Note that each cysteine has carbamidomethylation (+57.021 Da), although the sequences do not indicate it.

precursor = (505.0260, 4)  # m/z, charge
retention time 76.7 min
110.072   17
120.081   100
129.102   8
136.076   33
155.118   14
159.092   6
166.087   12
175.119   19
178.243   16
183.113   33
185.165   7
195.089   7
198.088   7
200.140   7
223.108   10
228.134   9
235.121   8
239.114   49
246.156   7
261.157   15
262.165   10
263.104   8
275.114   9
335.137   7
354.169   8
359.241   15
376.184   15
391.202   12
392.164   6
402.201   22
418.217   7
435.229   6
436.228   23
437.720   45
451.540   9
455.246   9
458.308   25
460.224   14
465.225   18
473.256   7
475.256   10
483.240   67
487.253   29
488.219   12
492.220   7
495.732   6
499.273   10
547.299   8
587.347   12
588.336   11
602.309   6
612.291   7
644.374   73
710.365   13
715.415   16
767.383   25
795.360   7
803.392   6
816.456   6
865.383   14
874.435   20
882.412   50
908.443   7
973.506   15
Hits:
#1 HPHVFGQAVLNTAGEVLAR via the M+1 peak, probability 0.80
#2 HPHVFGQAVLDTAGEVLAR, probability 0.10
The fragments do not clearly separate these candidates.
Neutral mass: 2016.075 Da (M+1 peak)
Peaks accounted for for the leading candidate: 175.119: y1, 246.156: y2, 359.241: y3, 458.308: y4, 587.347: y5, 644.374: y6, 715.415: y7, 816.456: y8, 235.121: b2, 803.392: b7, 402.201: b7(2+), 874.435: b8, 437.720: b8(2+), 973.506: b9, 487.253: b9(2+), 354.169: b3-H2O, 200.140: internal LN-CO, 228.134: internal LN, 110.072: immonium H, 120.081: immonium F

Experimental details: The sample was sourced from Moorella thermoacetica ATCC 39073. Digestion: trypsin. The fragmentation method was HCD, and the measurements were made on Orbitrap Fusion Lumos.